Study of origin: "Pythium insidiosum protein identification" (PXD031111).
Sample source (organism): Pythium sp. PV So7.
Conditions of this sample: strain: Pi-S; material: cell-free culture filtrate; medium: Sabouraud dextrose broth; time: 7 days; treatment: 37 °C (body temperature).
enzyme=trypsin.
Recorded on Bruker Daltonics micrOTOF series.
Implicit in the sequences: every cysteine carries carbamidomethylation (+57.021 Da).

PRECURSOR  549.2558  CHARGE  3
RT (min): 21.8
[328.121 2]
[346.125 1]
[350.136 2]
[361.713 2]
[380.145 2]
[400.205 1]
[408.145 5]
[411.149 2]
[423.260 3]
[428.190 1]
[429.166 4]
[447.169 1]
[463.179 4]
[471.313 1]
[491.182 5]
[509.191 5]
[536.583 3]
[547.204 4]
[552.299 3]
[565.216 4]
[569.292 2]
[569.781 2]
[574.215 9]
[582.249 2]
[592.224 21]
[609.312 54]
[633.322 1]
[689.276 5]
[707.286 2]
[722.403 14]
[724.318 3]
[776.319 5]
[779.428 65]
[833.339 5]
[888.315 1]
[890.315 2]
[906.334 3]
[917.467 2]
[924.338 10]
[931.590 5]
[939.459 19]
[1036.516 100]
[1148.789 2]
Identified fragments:
423.26,y3 +YLK
552.30,y4 +E
722.40,y6 +LG
361.71,y6++
779.43,y7 +G
939.46,y8 +C
1036.52,y9 +P
569.29,y10++ +T
408.15,b3 +YDE
509.19,b4 +T
707.29,b6 +TP
924.34,b8 +CG
491.18,b4-H2O
592.22,b5-H2O
689.28,b6-H2O
906.33,b8-H2O
380.15,a3
346.13,int DET
350.14,int GEY
447.17,int DETT
Leading candidate: YDETTPCGLGEYLK
Match probability: 99%
Mods: only the fixed ones
Precursor error: +6.9 ppm
Backbone bonds with an ion: 8 of 13
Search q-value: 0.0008
Source protein: Elicitin (P43SY_010667, A0AAD5LRH5)
Neutral mass: 1644.746 Da
Termini: one end was not made by the enzyme